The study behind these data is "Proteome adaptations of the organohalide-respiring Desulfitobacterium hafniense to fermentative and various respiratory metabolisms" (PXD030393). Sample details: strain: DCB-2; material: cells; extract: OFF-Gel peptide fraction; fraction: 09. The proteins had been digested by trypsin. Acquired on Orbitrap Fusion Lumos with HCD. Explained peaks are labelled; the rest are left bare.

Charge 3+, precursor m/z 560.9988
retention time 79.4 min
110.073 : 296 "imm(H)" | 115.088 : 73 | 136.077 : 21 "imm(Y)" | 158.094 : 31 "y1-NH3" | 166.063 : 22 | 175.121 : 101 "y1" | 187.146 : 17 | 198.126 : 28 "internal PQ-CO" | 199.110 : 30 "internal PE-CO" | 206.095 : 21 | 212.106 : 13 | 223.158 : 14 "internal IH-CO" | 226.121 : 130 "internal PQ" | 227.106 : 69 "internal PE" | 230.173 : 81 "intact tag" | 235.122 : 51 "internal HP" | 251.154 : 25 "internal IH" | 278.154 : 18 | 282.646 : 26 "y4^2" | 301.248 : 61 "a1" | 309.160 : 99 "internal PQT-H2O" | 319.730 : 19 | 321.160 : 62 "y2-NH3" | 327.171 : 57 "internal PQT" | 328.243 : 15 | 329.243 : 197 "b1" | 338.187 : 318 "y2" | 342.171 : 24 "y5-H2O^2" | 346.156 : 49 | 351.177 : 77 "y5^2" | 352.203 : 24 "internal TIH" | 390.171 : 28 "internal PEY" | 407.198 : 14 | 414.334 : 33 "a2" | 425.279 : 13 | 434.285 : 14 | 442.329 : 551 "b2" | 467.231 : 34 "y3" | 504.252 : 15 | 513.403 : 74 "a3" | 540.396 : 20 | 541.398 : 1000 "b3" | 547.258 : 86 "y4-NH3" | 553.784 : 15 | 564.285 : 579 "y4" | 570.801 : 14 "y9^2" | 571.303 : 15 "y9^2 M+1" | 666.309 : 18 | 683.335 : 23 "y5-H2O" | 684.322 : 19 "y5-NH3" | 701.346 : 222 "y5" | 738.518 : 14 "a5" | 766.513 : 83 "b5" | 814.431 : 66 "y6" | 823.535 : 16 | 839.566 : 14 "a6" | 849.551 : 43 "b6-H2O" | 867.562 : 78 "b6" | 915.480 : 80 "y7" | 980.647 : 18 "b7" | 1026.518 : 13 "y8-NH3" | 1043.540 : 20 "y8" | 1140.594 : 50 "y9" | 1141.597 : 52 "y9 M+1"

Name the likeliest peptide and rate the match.
(+229.16)-VLVPQTIHPEYR [99%]

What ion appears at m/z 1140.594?
m/z 1140.594 = y9; the last 9 residues (PQTIHPEYR), charge 1+.